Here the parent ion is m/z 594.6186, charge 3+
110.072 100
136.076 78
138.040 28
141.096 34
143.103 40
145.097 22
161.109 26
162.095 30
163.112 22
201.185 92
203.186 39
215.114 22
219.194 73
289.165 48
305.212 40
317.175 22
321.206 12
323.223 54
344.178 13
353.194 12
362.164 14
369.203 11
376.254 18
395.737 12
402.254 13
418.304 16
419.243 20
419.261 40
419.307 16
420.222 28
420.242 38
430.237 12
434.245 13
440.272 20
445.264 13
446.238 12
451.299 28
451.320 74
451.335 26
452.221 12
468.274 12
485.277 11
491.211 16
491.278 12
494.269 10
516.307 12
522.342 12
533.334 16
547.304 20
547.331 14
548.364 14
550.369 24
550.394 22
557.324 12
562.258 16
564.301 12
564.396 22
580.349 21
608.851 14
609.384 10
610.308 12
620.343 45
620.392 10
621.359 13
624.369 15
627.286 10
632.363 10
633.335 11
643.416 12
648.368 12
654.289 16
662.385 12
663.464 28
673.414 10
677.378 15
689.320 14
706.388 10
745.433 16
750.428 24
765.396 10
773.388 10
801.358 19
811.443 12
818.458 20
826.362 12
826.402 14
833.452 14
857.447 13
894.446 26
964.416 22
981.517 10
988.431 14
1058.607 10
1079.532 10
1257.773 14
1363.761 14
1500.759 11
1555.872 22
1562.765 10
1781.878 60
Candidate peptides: {"[iTRAQ8plex]-DRLEYFYSDGGR": "good"}
Theoretical neutral mass: 1780.8687 Da | Intensity explained: 19% | Backbone bonds with an ion: 6 of 11 | Neutral mass: 1780.834 Da
Fragment assignments: y3 = 289.17; y5 = 491.21; y6 = 654.29; y7 = 801.36; y8 = 964.42; b1 = 420.24; b4 = 818.46; b5 = 981.52; b5++ = 491.28; y2-NH3 = 215.11; a2 = 548.36; p = 1781.88; immonium Y = 136.08; tag ion = 305.21

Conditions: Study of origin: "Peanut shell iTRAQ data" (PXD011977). Sample source (organism): Arachis hypogaea. Sample details: run type: fraction series; material: shell; extract: high-pH reversed-phase peptide fraction; itraq channels: mixed treatment conditions. Proteolytic enzyme: trypsin. The data come from TripleTOF 5600.